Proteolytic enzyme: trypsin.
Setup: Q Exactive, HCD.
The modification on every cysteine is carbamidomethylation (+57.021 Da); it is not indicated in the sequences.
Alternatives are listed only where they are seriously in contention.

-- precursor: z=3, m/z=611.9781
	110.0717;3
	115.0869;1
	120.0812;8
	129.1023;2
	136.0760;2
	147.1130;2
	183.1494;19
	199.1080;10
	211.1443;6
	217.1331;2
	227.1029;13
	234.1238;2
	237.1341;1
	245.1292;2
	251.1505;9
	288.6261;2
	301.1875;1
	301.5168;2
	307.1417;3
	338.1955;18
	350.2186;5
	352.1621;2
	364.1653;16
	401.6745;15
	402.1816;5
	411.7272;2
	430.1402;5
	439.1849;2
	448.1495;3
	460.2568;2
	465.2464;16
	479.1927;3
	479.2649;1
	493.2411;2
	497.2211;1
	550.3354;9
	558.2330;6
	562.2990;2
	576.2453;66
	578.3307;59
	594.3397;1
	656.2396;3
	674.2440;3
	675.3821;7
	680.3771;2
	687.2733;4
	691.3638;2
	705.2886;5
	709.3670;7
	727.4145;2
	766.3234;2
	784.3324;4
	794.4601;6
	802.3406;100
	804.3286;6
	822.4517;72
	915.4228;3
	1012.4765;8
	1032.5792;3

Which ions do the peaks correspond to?
| m/z | ion |
|---|---|
| 110.0717 | H immonium |
| 120.0812 | F immonium |
| 129.1023 | y1-H2O |
| 147.1130 | y1 |
| 183.1494 | int. IP-CO |
| 199.1080 | int. PE-CO |
| 211.1443 | int. IP |
| 217.1331 | int. PF-CO |
| 227.1029 | int. PE |
| 237.1341 | int. HV |
| 245.1292 | int. PF |
| 251.1505 | b2 |
| 288.6261 | y5²⁺ |
| 307.1417 | y2 |
| 338.1955 | b6²⁺ |
| 350.2186 | b3 |
| 352.1621 | int. HVD |
| 364.1653 | y3 |
| 401.6745 | y7²⁺ |
| 411.7272 | b7²⁺ |
| 430.1402 | int. PDGC |
| 439.1849 | int. PEPD |
| 460.2568 | b8²⁺ |
| 465.2464 | b4 |
| 479.1927 | y4 |
| 550.3354 | a5 |
| 558.2330 | y5-H2O |
| 576.2453 | y5 |
| 578.3307 | b5 |
| 656.2396 | int. PEPDGC |
| 675.3821 | b6 |
| 687.2733 | y6-H2O |
| 705.2886 | y6 |
| 784.3324 | y7-H2O |
| 794.4601 | a7 |
| 802.3406 | y7 |
| 822.4517 | b7 |
| 915.4228 | y8 |
| 1012.4765 | y9 |
| 1032.5792 | b9 |

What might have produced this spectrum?
LHVDIPFPIPEPDGCK (confidence 0.99)

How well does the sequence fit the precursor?
Computed m/z 611.9783, giving -0.3 ppm error.

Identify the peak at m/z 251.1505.
You are looking at b2 at m/z 251.1505, which corresponds to the first 2 residues (LH), charge 1+.

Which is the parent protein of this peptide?
NPC intracellular cholesterol transporter 2 (NPC2, Q5ZJS7, Gallus gallus), residues 78 to 93.